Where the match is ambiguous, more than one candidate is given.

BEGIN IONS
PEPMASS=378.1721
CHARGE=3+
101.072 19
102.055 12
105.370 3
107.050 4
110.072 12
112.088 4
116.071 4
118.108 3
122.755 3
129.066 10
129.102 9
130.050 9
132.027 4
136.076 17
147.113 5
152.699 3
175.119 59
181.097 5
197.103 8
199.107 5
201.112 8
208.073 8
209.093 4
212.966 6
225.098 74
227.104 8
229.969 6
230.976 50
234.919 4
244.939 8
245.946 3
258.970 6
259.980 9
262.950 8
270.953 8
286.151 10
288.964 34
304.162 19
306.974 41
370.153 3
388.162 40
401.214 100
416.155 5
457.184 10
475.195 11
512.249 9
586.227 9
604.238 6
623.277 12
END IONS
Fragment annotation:
101.072 imm. Q
102.055 imm. E
110.072 imm. H
112.088 imm. R-NH3
136.076 imm. Y
175.119 y_1+
197.103 a_2+
199.107 int. PE-CO
201.112 y_3++
209.093 int. PE-H2O
225.098 b_2+
227.104 int. PE
286.151 y_2-H2O+
304.162 y_2+
370.153 b_3-H2O+
388.162 b_3+
401.214 y_3+
457.184 b_4-H2O+
475.195 b_4+
512.249 y_4-NH3+
586.227 b_5-H2O+
604.238 b_5+
Call: SHYSEQPER (confidence 0.99)
Mods: none
Mass error: -0.0 ppm
Matched intensity: 63%
From protein: Putative esterase YitV (yitV, P70948)
Residues: 218-226
Taxon: Bacillus subtilis
Residues the ladder does not order: S1-H2

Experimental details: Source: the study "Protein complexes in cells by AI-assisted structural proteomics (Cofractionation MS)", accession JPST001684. Biological source: Bacillus subtilis subsp. subtilis str. 168. Sample conditions: strain: 168. The proteins were cleaved with trypsin. Instrument = Q Exactive.